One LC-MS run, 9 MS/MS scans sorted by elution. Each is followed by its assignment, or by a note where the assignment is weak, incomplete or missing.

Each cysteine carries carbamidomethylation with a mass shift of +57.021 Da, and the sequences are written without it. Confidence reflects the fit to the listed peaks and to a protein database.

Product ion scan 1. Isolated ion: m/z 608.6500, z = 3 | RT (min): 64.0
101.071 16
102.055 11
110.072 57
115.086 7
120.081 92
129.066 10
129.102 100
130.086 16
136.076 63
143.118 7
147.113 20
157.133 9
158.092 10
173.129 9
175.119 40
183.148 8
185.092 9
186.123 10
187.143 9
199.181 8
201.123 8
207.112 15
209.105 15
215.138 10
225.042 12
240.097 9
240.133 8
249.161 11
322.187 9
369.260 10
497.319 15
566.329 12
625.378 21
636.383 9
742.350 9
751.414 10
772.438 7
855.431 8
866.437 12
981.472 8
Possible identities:
#1 RVLQQFADN[Deamidated]DVSRFK | 0.99
Modified residues: deamidation on N9 | Chemical formula: C80H126N24O25 | Cleavages seen: 8 of 14
Assigned peaks: 147.113 y1, 636.383 y5, 751.414 y6, 866.437 y7, 981.472 y8, 369.260 b3, 497.319 b4, 249.161 b4(2+), 625.378 b5, 129.102 y1-H2O, 130.086 y1-NH3, 120.081 b2-NH3(2+), 101.071 imm Q

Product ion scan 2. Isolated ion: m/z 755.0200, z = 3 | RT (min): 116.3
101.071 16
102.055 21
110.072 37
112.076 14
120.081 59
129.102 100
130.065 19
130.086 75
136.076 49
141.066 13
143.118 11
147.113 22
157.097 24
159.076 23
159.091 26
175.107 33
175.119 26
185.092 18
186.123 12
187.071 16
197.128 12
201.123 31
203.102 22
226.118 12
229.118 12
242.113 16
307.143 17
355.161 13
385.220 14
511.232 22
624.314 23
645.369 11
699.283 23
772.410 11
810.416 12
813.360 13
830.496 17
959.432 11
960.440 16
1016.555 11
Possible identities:
#1 TTGEEN[Deamidated]GVEAEEWGKFLHTK | 0.90
Modified residues: deamidation on N6 | Chemical formula: C99H147N25O36 | Cleavages seen: 6 of 19
Assigned peaks: 147.113 y1, 385.220 y3, 645.369 y5, 830.496 y7, 1016.555 y8, 203.102 b2, 129.102 y1-H2O, 130.086 y1-NH3, 185.092 b2-H2O, 242.113 b3-H2O, 175.107 a2, 102.055 imm E, 110.072 imm H, 120.081 imm F, 159.091 imm W

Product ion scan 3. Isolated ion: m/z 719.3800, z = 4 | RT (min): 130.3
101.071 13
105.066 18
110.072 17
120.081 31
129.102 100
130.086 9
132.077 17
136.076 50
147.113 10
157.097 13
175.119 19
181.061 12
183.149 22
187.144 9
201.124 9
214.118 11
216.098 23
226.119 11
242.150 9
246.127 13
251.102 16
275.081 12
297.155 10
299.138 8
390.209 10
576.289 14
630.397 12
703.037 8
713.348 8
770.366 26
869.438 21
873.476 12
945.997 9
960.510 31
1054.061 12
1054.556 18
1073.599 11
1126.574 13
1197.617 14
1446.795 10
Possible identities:
#1 SQGGVQPIPSQGGKLEIAGTVVGHWAGSR selected as M+1 | 0.80
#2 SQGGVQ[Deamidated]PIPSQGGKLEIAGTVVGHWAGSR | 0.05
Deamidation and a 13C precursor both add about 1 Da.
Assigned peaks, taking the likeliest candidate: 175.119 y1, 390.209 y4, 576.289 y5, 713.348 y6, 770.366 y7, 869.438 y8, 1126.574 y11, 1197.617 y12, 1054.061 y21(2+), 703.037 y21(3+), 216.098 b2, 214.118 internal GGV, 242.150 internal IAG, 101.071 imm Q, 110.072 imm H, 1054.556 y21(2+) isotope

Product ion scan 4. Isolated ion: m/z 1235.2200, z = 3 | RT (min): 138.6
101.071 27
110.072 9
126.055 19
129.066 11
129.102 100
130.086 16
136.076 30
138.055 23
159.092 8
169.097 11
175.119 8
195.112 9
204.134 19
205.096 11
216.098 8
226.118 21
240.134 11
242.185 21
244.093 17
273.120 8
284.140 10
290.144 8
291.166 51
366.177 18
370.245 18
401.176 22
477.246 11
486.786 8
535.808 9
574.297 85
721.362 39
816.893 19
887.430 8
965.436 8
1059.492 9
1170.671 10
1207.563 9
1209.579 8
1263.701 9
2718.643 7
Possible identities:
#1 IKQCLEDSDAGASNEYDSSPAAWNKEDFPWSGK selected as M+1 | 0.90
Modified residues: only the fixed ones | Chemical formula: C160H232N42O58S | Cleavages seen: 11 of 32
Assigned peaks: 204.134 y2, 291.166 y3, 477.246 y4, 574.297 y5, 721.362 y6, 965.436 y8, 1207.563 y10, 816.893 y14(2+), 242.185 b2, 370.245 b3, 887.430 b7, 129.102 y1-H2O, 130.086 y1-NH3, 129.066 internal AG, 169.097 internal PA, 216.098 internal GAS, 240.134 internal PAA, 244.093 internal NE, 273.120 internal ASN, 284.140 internal PW, 101.071 imm Q, 136.076 imm Y, 159.092 imm W

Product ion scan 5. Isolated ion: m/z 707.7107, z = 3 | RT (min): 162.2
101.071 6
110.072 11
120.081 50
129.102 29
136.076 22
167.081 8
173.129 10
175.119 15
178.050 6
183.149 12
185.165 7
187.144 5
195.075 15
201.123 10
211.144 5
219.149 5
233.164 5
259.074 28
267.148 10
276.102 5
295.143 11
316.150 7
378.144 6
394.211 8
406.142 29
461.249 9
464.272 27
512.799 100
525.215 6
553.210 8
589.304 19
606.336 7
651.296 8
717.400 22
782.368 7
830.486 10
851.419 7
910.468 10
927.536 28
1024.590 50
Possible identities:
#1 QM[Oxidation]FFVISLDPPIKQGQTR | 0.90
Modified residues: oxidation on M2 | Chemical formula: C96H153N25O27S | Cleavages seen: 8 of 17
Assigned peaks: 175.119 y1, 461.249 y4, 589.304 y5, 717.400 y6, 830.486 y7, 927.536 y8, 464.272 y8(2+), 1024.590 y9, 512.799 y9(2+), 276.102 b2, 259.074 b2-NH3, 406.142 b3-NH3, 553.210 b4-NH3, 651.296 b5-H2O, 851.419 b7-H2O, 101.071 a1, 173.129 internal IS-CO, 183.149 internal PI-CO, 201.123 internal IS, 211.144 internal PI, 267.148 internal FF-CO, 295.143 internal FF, 316.150 internal SLD, 394.211 internal FFV, 120.081 imm F

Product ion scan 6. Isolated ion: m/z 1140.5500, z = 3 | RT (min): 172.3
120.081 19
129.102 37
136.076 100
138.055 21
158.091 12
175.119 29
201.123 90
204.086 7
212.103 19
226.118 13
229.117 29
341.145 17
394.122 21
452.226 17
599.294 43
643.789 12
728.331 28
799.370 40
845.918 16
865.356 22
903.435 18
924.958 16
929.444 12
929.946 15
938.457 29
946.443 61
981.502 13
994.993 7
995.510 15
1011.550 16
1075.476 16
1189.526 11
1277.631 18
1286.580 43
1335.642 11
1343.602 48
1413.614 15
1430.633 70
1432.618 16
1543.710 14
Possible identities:
#1 DLYDDKDGLRKEELNAISGPNEFAEFYNR selected as M+1 | 0.90
Modified residues: none | Chemical formula: C150H224N40O52 | Cleavages seen: 15 of 28
Assigned peaks: 175.119 y1, 452.226 y3, 599.294 y4, 728.331 y5, 799.370 y6, 946.443 y7, 1075.476 y8, 1189.526 y9, 1286.580 y10, 643.789 y10(2+), 1343.602 y11, 1430.633 y12, 1543.710 y13, 1277.631 y22(2+), 229.117 b2, 865.356 b7, 845.918 b14(2+), 938.457 b16(2+), 994.993 b17(2+), 158.091 y1-NH3, 1413.614 y12-NH3, 929.444 b16-H2O(2+), 929.946 b16-NH3(2+), 201.123 a2, 212.103 internal PN, 341.145 internal PNE, 394.122 internal YDD, 120.081 imm F, 136.076 imm Y

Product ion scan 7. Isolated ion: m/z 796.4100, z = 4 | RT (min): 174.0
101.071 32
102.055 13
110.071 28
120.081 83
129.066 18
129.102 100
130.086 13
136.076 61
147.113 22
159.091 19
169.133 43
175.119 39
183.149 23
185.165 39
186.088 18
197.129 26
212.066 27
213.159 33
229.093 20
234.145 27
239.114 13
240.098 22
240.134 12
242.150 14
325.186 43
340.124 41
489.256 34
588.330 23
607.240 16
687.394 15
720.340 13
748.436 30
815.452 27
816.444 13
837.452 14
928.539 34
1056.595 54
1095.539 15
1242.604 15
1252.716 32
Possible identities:
#1 QQETHLKQQLALYTEKFEEFQNTLSK selected as M+1 | 0.60
Assigned peaks: 147.113 y1, 234.145 y2, 837.452 y7, 1095.539 y9, 1242.604 y10, 129.102 y1-H2O, 130.086 y1-NH3, 239.114 b2-H2O, 240.098 b2-NH3, 607.240 b5-NH3, 720.340 b6-NH3, 101.071 a1, 102.055 imm E, 110.071 imm H, 120.081 imm F, 136.076 imm Y

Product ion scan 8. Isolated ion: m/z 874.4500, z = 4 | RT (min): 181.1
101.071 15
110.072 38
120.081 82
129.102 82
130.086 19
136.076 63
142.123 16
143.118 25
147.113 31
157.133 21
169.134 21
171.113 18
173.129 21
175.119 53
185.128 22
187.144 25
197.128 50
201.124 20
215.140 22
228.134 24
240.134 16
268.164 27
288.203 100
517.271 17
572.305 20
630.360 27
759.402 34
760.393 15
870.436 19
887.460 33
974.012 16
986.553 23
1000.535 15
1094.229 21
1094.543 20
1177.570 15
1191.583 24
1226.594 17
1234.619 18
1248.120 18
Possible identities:
#1 LTAVEKDRLDYEDKFRDTEGLIQEINDLR | 0.90
Modified residues: none | Chemical formula: C151H244N42O53 | Cleavages seen: 11 of 28
Assigned peaks: 175.119 y1, 288.203 y2, 517.271 y4, 630.360 y5, 759.402 y6, 887.460 y7, 1000.535 y8, 974.012 y16(2+), 1177.570 y19(2+), 1094.229 y27(3+), 215.140 b2, 1191.583 b20(2+), 1248.120 b21(2+), 870.436 y7-NH3, 1226.594 y20-NH3(2+), 197.128 b2-H2O, 268.164 b3-H2O, 187.144 a2, 143.118 internal AV-CO, 171.113 internal AV, 228.134 internal IN, 101.071 imm Q, 120.081 imm F, 136.076 imm Y

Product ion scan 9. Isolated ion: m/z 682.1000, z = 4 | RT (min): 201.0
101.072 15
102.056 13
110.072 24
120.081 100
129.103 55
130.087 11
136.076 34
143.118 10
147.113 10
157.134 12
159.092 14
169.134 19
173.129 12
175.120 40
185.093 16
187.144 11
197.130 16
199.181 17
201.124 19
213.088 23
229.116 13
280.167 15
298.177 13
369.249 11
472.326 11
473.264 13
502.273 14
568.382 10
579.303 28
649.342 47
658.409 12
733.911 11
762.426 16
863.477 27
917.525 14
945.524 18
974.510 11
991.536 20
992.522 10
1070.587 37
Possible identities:
#1 RIKVEDGFPDFQDSVQTLFQQAR selected as M+1 | 0.90
Modified residues: none | Chemical formula: C121H186N34O38 | Cleavages seen: 8 of 22
Assigned peaks: 175.120 y1, 502.273 y4, 649.342 y5, 762.426 y6, 863.477 y7, 991.536 y8, 945.524 b8, 473.264 b8(2+), 579.303 b10(2+), 974.510 y8-NH3, 917.525 a8, 185.093 internal PD-CO, 213.088 internal PD, 101.072 imm Q, 102.056 imm E, 120.081 imm F

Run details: The biological source of the sample is Homo sapiens. The sample: material: fibroblast cells; treatment: interleukin 1-beta; extract: nuclear protein fraction; method: data-dependent LC-MS/MS, Q Exactive, label-free. The protein sample was treated with trypsin for digestion. Ions fragmented via HCD.